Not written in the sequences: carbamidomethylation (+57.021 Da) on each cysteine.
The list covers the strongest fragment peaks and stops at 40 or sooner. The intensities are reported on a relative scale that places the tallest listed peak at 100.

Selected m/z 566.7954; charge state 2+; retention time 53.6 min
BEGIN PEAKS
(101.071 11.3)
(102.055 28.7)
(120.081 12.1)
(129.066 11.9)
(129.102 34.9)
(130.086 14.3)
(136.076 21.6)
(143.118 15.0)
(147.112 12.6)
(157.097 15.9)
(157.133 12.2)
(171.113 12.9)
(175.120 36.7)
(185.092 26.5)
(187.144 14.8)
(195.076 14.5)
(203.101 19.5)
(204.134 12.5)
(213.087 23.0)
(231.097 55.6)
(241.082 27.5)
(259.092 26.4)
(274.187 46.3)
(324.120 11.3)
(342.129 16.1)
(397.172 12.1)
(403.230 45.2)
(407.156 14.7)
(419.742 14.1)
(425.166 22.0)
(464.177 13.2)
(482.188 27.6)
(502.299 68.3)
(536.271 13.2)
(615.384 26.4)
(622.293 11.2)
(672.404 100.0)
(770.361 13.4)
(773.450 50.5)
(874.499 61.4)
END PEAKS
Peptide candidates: {"EETTGLVEVR": "99%"}
Mods: none
Molecular formula: C47H81N13O19
Calculated monoisotopic mass: 1131.5772 Da
Precursor mass error: -0.8 ppm
Intensity explained: 65%
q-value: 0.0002
Observed mass: 1131.576 Da
Assigned peaks: y6 at 672.40, y4 at 502.30, y8 at 874.50, a2 at 231.10, y7 at 773.45, y2 at 274.19, y3 at 403.23, y1 at 175.12, a1 at 102.06, b2-H2O at 241.08, internal TT-H2O at 185.09, b2 at 259.09, y5 at 615.38, internal TT at 203.10, b3-H2O at 342.13, internal GL-CO at 143.12, internal GL at 171.11

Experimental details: Digestion of the proteins employed trypsin. Acquisition details: instrument Q Exactive HF, fragmentation HCD.